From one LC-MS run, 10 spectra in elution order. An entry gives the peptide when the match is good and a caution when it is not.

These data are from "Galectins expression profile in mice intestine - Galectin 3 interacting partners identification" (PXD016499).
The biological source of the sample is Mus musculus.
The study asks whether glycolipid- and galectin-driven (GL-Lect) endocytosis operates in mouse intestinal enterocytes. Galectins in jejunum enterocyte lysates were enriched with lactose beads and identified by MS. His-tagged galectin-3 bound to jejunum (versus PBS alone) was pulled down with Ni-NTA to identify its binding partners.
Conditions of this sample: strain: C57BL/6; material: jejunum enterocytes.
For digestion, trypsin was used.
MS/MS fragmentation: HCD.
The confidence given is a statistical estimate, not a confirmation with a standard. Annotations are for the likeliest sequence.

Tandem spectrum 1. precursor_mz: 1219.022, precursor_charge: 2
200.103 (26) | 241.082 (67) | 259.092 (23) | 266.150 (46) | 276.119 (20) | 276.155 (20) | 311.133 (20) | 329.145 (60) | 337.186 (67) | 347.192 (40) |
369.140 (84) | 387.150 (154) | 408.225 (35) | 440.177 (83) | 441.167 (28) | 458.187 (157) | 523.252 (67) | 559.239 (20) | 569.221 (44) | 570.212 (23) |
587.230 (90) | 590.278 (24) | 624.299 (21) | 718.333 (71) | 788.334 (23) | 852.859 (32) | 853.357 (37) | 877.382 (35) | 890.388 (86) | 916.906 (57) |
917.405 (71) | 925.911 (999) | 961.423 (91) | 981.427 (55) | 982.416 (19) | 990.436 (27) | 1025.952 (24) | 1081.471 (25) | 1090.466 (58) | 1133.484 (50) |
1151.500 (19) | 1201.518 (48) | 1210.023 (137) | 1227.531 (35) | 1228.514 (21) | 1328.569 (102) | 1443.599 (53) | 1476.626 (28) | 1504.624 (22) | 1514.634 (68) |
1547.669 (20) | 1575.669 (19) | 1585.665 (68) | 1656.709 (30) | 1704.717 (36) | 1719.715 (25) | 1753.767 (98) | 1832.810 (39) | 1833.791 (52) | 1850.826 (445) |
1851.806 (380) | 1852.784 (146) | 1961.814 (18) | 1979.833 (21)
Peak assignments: 925.91 [y18^2], 1850.83 [y18], 458.19 [b4], 387.15 [b3], 1210.02 [precursor-18^2], 1328.57 [y12], 1753.77 [y17], 961.42 [y9], 587.23 [b5], 890.39 [y8], 369.14 [b3-18], 440.18 [b4-18], 718.33 [y6], 917.41 [y18-17^2], 1514.63 [y14], 1585.67 [y15], 523.25 [int PPAAAD], 241.08 [b2-18], 337.19 [int PPAA], 329.15 [int EQA], 1090.47 [y10], 916.91 [y18-18^2], 1443.60 [y13], 1833.79 [y18-17], 266.15 [int PPA], 569.22 [b5-18], 347.19 [y3], 1832.81 [y18-18], 1227.53 [y11], 408.23 [int PPAAA], 877.38 [y17^2], 1656.71 [y16], 1476.63 [b14], 441.17 [b4-17], 990.44 [y19^2], 200.10 [int QA], 1719.72 [b17], 1081.47 [y21-17^2], 1025.95 [y20^2], 590.28 [y5], 259.09 [b2], 570.21 [b5-17], 1979.83 [y19], 311.13 [int EQA-18], 276.16 [y2], 1547.67 [b15], 559.24 [a5], 1961.81 [b19]
Hits:
1) [Acetyl]-SEQAEPPAAADTHEAGDQNEAEK (confidence 0.65)
2) anything else (confidence 0.35)

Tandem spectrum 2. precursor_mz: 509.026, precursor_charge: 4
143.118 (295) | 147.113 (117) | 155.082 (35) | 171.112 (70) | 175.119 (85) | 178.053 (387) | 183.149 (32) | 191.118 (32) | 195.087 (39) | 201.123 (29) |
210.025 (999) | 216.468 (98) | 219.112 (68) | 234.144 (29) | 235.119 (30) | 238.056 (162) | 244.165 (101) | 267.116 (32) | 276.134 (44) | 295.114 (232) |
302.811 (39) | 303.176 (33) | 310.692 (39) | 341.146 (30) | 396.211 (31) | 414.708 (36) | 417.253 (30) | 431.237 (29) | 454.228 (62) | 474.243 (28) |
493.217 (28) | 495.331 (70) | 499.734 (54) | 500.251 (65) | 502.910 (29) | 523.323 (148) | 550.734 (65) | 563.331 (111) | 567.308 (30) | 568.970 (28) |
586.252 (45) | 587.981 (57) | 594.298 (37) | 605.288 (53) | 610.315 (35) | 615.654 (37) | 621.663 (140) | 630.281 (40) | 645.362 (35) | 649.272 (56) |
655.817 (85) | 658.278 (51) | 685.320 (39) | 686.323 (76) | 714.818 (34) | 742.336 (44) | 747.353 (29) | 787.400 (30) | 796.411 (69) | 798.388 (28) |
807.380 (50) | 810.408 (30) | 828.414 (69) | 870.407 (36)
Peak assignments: 143.12 [a2], 621.66 [y16^3], 147.11 [y1], 244.17 [y2], 171.11 [b2], 796.41 [y13^2], 587.98 [y15^3], 417.25 [y7^2], 787.40 [y13-18^2], 568.97 [y14^3]
Hits:
1) GITGIEDKEAWH[Carbamidomethyl]GKPLPK (confidence 0.25)
2) GITGIEDKEAWHGK[Carbamidomethyl]PLPK (confidence 0.05)
3) anything else (confidence 0.70)

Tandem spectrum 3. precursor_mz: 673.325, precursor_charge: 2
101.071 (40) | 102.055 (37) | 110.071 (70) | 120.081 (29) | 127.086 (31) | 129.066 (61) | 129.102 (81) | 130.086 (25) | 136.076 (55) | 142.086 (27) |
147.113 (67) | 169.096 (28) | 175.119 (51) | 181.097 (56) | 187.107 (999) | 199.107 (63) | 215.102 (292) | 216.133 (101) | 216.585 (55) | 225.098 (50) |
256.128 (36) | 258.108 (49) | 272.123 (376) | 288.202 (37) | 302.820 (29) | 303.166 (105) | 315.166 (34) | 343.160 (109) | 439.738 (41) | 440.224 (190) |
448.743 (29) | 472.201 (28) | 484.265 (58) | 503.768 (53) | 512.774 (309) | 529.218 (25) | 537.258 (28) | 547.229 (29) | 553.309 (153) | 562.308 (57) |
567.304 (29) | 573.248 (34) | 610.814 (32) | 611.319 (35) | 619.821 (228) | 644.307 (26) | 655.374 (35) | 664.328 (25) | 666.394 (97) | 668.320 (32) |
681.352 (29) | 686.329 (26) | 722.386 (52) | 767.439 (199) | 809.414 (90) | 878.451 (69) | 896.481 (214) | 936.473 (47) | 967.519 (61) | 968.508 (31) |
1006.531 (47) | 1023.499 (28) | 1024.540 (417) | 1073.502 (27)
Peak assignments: 187.11 [a2], 272.12 [b3], 215.10 [b2], 343.16 [b4], 129.10 [y1-18], 110.07 [immonium H], 147.11 [y1], 258.11 [int GAE], 102.06 [immonium E], 315.17 [a4], 573.25 [b6], 668.32 [b7-18], 547.23 [y4], 472.20 [b5], 686.33 [b7], 130.09 [y1-17], 529.22 [y4-18]
Hits:
1) DVGAETLLH[Oxidation]SC[Carbamidomethyl]K (confidence 0.65)
2) anything else (confidence 0.35)

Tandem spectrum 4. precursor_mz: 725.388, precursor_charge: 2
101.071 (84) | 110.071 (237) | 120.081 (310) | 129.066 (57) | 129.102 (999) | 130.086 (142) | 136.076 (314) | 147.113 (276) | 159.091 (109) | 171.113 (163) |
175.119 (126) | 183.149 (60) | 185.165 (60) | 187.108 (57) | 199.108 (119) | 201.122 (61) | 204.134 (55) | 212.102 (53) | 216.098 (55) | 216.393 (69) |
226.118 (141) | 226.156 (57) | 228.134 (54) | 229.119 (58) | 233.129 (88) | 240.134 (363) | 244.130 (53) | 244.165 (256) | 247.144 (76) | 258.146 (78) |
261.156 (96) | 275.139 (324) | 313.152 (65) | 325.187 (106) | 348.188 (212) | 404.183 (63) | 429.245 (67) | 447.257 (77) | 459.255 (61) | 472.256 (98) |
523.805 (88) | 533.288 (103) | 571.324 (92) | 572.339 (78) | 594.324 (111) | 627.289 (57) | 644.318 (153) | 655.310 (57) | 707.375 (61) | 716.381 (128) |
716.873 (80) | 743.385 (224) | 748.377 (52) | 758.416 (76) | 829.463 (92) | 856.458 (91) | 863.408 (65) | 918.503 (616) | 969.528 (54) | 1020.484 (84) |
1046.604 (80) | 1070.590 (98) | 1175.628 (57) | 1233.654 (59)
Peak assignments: 129.10 [y1-18], 918.50 [y8], 275.14 [b2], 120.08 [immonium F], 147.11 [y1], 348.19 [y3], 130.09 [y1-17], 716.38 [precursor-18^2], 594.32 [y5], 325.19 [int PQV], 472.26 [int PQVF], 261.16 [y2], 571.32 [int PQVFV], 856.46 [b7], 523.81 [y9^2], 101.07 [immonium Q], 716.87 [precursor-17^2], 1046.60 [y9], 447.26 [y4], 247.14 [a2], 429.25 [y4-18], 404.18 [b3], 244.13 [y2-17]
Hits:
1) [Formyl]-FVEKPQVFVSNK (confidence 0.85)
2) anything else (confidence 0.15)
Intensity explained: 51%
Bonds covered: 8 of 11
Source protein: Mannose-1-phosphate guanylyltransferase catalytic subunit beta (Gmppb, Q8BTZ7)
Stretches of unproven order: F1-V2, P5-V7

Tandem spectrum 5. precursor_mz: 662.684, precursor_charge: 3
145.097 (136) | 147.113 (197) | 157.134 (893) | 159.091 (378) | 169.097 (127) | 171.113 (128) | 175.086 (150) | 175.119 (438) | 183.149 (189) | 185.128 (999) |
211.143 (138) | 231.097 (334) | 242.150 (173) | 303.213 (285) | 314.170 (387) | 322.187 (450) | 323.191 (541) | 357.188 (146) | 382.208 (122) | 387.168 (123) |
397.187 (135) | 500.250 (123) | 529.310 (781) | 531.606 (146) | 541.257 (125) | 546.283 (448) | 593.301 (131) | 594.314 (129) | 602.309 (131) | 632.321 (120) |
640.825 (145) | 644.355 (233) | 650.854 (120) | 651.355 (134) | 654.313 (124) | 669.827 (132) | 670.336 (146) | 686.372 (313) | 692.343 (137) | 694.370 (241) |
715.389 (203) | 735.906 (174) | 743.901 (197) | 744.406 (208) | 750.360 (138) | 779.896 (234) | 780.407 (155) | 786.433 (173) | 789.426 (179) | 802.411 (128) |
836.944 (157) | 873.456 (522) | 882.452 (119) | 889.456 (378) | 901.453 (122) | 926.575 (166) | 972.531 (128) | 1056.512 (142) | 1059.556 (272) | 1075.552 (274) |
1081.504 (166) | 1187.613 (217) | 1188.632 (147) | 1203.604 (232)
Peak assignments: nothing assigned
Hits: unassigned

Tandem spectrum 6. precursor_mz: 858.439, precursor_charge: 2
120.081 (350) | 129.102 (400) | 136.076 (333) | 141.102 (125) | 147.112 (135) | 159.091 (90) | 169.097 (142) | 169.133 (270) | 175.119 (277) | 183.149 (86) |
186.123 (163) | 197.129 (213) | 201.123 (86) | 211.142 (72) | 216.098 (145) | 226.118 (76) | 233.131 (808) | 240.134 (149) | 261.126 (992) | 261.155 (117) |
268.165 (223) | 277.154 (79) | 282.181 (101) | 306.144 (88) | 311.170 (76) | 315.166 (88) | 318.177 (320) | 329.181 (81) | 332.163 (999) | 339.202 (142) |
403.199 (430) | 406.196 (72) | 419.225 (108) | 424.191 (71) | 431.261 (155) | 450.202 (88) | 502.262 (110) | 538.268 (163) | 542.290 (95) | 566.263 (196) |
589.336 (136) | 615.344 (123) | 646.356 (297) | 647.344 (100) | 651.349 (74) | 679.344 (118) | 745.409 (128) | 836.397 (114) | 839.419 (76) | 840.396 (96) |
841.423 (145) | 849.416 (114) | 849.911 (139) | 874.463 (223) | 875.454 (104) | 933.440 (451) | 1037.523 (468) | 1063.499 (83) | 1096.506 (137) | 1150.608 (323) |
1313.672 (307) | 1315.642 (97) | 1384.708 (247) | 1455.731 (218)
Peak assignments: 332.16 [b3], 261.13 [b2], 233.13 [a2], 1037.52 [y8], 403.20 [b4], 136.08 [immonium Y], 1150.61 [y9], 318.18 [y2], 1313.67 [y10], 646.36 [y5], 1384.71 [y11], 268.17 [b3-64], 874.46 [y7], 197.13 [b2-64], 566.26 [b5], 538.27 [a5], 431.26 [y3], 216.10 [int SQ], 339.20 [b4-64], 679.34 [b6], 502.26 [b5-64], 419.23 [int LAAY], 542.29 [y4-17], 315.17 [int VSQ], 306.14 [int AAY], 329.18 [int SQL], 277.15 [int YL], 311.17 [int SQL-18], 651.35 [a6], 406.20 [int LYE]
Hits:
1) M[Oxidation]LAAYLYEVSQLK[Carbamidomethyl]N (confidence 0.75)
2) anything else (confidence 0.25)

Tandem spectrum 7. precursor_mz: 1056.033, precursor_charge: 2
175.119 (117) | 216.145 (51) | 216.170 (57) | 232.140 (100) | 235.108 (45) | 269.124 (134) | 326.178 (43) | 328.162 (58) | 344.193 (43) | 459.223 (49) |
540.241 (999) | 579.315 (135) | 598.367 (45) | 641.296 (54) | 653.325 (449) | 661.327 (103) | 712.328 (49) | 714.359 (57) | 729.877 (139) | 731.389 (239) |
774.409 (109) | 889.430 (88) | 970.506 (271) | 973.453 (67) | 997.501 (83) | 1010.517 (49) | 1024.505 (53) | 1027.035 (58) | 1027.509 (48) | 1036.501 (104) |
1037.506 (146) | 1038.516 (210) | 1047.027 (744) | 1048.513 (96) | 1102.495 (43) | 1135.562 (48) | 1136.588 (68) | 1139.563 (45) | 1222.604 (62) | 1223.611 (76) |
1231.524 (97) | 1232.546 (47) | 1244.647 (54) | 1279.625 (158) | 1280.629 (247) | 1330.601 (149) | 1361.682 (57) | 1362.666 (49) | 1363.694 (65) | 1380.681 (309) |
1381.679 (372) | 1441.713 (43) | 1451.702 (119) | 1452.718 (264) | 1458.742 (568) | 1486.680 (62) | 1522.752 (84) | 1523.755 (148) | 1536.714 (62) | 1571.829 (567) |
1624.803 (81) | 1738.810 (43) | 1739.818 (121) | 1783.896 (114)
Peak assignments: 540.24 [b4], 1047.03 [precursor-18^2], 1458.74 [y12], 1571.83 [y13], 653.33 [b5], 1381.68 [b11 M+1], 1380.68 [b11], 970.51 [y16^2], 731.39 [y6], 729.88 [y12^2], 175.12 [y1], 1783.90 [y15], 328.16 [b2], 714.36 [y6-17], 1361.68 [y11], 1362.67 [b11-18], 1441.71 [y12-17]
Hits:
1) [Acetyl]-ERPDLPPIQYEPVLC[Carbamidomethyl]SR (confidence 0.35)
2) anything else (confidence 0.65)

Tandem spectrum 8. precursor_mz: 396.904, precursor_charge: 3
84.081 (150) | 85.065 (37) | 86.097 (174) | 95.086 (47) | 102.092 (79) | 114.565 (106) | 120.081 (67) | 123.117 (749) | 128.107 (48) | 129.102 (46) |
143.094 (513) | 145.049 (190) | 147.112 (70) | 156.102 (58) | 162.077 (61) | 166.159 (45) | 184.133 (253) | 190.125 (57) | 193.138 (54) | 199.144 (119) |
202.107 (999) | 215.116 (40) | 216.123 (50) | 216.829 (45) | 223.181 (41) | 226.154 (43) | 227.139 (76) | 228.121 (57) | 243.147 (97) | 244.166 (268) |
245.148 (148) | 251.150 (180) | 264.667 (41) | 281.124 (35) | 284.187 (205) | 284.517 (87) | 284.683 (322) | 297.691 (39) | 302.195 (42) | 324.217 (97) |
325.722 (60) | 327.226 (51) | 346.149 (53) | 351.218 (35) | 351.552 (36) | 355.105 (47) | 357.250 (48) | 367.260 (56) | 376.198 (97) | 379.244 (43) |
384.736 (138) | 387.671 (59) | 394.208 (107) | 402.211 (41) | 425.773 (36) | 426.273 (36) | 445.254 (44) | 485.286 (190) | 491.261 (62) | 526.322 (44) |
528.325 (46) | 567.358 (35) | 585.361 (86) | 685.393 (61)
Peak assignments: 244.17 [y2], 86.10 [immonium L/I], 84.08 [immonium K-17], 394.21 [b3], 376.20 [b3-18], 585.36 [y5], 227.14 [y2-17], 147.11 [y1], 491.26 [b4], 357.25 [y3], 129.10 [y1-18], 226.15 [y2-18], 281.12 [b2]
Hits:
1) [Acetyl]-THLPIDLLPK (confidence 0.35)
2) anything else (confidence 0.65)

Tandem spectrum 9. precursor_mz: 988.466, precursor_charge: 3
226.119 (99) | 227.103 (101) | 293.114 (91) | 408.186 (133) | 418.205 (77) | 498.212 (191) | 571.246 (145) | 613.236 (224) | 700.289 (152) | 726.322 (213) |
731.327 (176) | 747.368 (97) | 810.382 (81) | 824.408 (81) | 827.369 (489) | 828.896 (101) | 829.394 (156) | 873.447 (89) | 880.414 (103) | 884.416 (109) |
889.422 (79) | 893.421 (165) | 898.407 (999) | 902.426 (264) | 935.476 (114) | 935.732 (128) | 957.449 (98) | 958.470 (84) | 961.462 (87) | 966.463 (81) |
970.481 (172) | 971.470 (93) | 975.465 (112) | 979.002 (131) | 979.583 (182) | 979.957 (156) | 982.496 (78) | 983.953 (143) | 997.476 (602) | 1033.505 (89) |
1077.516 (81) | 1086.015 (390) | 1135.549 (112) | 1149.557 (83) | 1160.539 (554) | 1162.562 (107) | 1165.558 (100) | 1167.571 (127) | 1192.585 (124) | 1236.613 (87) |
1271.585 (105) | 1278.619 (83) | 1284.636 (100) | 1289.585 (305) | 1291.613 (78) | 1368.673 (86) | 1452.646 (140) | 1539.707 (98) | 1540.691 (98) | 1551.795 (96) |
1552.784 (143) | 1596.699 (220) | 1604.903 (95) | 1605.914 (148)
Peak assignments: 898.41 [y7], 997.48 [y8], 1160.54 [y9], 827.37 [y6], 1289.59 [y10], 902.43 [b15^2], 613.24 [y4], 1596.70 [y13], 726.32 [y5], 498.21 [y3], 893.42 [b15-18^2], 829.39 [b14-17^2], 700.29 [b5], 571.25 [b4], 983.95 [b16^2], 1452.65 [y11], 408.19 [b3], 1167.57 [b9], 1271.59 [y10-18], 227.10 [int PE], 828.90 [b14-18^2], 747.37 [b13-18^2], 293.11 [int YE], 1033.51 [b17^2], 1149.56 [b9-18], 1278.62 [y21^2], 810.38 [b6-18]
Hits:
1) [Acetyl]-LDHYEKPELSLGSYEYVATLDYC[Carbamidomethyl]R (confidence 0.80)
2) anything else (confidence 0.20)

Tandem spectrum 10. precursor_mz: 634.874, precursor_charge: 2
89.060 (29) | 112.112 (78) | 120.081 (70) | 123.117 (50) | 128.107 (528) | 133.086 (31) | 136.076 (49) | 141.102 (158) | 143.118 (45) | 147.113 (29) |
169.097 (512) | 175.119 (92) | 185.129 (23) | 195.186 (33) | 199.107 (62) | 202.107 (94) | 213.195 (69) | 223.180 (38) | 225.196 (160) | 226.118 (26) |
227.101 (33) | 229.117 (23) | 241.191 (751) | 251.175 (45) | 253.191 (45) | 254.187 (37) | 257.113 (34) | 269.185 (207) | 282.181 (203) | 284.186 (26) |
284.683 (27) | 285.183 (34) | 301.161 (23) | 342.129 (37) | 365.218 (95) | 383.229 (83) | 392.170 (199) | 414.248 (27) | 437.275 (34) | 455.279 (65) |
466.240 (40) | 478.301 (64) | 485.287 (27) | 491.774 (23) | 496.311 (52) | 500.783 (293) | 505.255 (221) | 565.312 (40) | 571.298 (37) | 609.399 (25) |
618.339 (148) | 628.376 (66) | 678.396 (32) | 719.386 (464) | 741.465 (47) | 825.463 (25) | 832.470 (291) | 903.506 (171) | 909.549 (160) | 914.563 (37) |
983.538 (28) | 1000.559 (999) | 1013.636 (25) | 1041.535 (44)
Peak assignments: 1000.56 [y9], 241.19 [a2], 128.11 [a1], 169.10 [int PA], 719.39 [y6], 500.78 [y9^2], 832.47 [y7], 505.26 [y4], 269.19 [b2], 282.18 [int LPA], 392.17 [y3], 903.51 [y8], 141.10 [int PA-28], 618.34 [y5], 175.12 [y1], 383.23 [int PAIT], 496.31 [int PAITI], 251.18 [b2-18], 437.28 [b4], 983.54 [y9-17], 609.40 [int PAITIL], 491.77 [y9-18^2], 185.13 [int AI], 301.16 [y5-17^2]
Hits:
1) [Acetyl]-LLPAITILGC[Carbamidomethyl]R (confidence 0.65)
2) anything else (confidence 0.35)